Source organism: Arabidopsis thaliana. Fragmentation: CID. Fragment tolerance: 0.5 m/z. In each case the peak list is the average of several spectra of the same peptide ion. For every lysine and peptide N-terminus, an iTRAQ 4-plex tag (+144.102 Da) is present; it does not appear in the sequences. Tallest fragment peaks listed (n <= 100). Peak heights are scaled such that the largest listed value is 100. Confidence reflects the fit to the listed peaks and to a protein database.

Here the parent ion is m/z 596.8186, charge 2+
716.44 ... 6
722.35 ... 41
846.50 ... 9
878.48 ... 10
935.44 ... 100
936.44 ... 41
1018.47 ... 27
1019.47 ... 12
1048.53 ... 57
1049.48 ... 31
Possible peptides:
- IGGVMIMGDR, probability 99%
PTMs: only the fixed ones; Calculated mass: 1191.6226 Da; Matched intensity: 72%; Cleavages seen: 5 of 9; Order taken from the database: G3-V4, M5-M7, G8-D9
Fragment matches: y9 = 935.44, y9 M+1 = 936.44, y6 = 722.35, b9 = 1018.47, b9 M+1 = 1019.47, y8 = 878.48, b7 = 846.50